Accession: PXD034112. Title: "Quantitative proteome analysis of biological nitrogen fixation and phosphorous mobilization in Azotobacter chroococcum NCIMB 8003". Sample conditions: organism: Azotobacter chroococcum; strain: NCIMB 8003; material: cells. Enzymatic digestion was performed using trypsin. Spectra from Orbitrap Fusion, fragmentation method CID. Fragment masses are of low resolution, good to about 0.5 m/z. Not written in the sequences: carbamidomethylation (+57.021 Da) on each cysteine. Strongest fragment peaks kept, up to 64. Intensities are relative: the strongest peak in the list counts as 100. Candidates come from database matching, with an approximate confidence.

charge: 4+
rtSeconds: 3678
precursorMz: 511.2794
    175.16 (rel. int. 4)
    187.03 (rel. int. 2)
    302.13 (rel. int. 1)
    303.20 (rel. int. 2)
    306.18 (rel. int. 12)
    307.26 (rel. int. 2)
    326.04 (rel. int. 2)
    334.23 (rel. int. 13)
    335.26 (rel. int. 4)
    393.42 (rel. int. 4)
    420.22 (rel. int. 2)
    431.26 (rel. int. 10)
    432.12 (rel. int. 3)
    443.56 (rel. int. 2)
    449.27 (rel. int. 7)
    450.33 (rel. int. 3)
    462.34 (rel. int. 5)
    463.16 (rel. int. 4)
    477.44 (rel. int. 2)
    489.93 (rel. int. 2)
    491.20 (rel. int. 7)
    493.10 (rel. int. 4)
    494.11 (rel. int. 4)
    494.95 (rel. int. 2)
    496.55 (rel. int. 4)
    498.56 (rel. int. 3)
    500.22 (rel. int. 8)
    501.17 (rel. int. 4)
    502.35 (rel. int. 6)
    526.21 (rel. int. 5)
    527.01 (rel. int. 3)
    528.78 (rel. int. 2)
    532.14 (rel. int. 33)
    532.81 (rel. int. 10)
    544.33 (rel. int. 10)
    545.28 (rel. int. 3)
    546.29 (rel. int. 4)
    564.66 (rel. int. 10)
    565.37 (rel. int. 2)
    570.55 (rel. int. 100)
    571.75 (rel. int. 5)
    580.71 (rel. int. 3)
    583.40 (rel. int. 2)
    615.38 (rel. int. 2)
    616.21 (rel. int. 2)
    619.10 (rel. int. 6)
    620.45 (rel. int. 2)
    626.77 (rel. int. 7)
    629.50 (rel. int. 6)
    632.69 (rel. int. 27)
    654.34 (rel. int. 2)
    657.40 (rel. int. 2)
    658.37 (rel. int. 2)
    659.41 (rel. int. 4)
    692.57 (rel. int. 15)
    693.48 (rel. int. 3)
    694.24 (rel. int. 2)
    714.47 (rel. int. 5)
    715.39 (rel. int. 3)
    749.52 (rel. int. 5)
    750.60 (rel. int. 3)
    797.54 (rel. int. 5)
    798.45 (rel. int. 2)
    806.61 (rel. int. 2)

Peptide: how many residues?
17 residues in total.

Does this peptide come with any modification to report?
No, none to report.

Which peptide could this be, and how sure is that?
FWDPLFAKDHAGLLQQR
ID confidence: 0.99

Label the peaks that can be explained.
570.55 = y15^3+, 532.14 = y14^3+, 632.69 = y16^3+, 692.57 = y12^2+, 334.23 = b2, 306.18 = a2, 431.26 = y3, 564.66 = y15-H2O^3+ or y15-NH3^3+, 544.33 = y4, 449.27 = b3, 714.47 = y6, 659.41 = b5, 175.16 = y1, 546.29 = b4, 432.12 = y3 M+1, 545.28 = y4 M+1, 450.33 = b3 M+1, 583.40 = y10^2+, 303.20 = y2, 657.40 = y5

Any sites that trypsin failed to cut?
Total missed: 1 (after K8).

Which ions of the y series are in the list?
y1, y2, y3, y4, y5, y6, y10, y12, y14, y15 and y16.

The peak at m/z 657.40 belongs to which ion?
mz=657.40; ion=y5; description=the last 5 residues (LLQQR), charge 1+

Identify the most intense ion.
The peak at m/z 570.55 belongs to y15^3+, i.e. the last 15 residues (DPLFAKDHAGLLQQR), charge 3+.